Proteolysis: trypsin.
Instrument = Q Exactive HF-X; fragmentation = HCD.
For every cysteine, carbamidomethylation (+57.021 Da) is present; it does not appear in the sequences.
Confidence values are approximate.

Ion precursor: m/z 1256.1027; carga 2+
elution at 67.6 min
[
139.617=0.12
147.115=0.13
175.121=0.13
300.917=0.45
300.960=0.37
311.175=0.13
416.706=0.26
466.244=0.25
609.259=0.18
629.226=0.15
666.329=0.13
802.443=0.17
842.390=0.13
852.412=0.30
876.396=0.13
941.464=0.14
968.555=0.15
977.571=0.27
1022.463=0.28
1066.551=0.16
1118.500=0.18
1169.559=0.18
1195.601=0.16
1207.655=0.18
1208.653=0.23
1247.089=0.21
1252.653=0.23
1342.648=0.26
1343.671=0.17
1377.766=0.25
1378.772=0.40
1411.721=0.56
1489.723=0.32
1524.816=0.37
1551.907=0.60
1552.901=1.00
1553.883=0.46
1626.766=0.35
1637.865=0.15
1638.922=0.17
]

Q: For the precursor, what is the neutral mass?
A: 2510.191 Da; that is (m/z − 1.00728) times 2.

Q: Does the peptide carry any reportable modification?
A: The answer is no.

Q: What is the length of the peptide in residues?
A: It contains 19 residues.

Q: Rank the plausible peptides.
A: YSTEQYLHFFETIWAEYQR
Probability: 0.99

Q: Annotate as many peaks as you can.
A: 1626.766 y12; 1489.723 y11; 852.412 y6; 1022.463 b8; 1342.648 y10; 466.244 y3; 1247.089 precursor-H2O²⁺; 609.259 b5; 1169.559 b9; 1066.551 y8; 1195.601 y9; 175.121 y1; 666.329 y5

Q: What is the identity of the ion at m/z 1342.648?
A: The peak at m/z 1342.648 comes from y10, that is, the last 10 residues (FETIWAEYQR), charge 1+.